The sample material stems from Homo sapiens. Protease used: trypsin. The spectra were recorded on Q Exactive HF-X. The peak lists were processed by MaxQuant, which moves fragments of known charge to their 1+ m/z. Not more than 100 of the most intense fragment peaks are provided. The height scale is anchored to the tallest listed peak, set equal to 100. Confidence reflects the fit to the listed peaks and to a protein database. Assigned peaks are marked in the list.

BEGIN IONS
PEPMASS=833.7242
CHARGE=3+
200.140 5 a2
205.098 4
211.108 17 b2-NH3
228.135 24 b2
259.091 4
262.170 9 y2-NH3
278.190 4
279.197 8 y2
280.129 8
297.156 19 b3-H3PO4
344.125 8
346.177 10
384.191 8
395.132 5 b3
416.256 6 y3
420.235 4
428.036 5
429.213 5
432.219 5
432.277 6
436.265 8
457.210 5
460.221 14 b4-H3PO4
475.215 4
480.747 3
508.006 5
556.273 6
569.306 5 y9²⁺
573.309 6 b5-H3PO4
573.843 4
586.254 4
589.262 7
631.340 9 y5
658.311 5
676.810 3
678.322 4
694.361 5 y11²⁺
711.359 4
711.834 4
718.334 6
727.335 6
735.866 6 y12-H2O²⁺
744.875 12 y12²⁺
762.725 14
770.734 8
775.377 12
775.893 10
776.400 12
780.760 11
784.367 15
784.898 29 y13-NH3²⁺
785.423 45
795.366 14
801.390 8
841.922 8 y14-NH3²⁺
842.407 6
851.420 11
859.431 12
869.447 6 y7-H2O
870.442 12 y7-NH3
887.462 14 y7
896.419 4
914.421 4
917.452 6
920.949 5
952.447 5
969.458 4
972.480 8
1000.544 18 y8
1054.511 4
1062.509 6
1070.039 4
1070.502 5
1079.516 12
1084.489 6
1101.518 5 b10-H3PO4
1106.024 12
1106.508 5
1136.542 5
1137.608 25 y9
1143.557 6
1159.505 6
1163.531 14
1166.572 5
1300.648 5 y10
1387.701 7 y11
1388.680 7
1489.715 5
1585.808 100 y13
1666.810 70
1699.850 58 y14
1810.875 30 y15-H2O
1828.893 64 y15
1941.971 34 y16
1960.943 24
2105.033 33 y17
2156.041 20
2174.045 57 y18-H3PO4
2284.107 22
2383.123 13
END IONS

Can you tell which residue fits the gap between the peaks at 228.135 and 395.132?
The separation is 166.997, consistent with serine (S) with phosphorylation at residue mass 166.998.

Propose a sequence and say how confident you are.
VQS(ph)YLENPTSYHLQQSQHQK(+4)
Posterior probability: 0.99

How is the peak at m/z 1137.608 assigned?
At m/z 1137.608: y9, corresponding to the last 9 residues (HLQQSQHQK), charge 1+.

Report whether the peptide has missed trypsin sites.
There are none.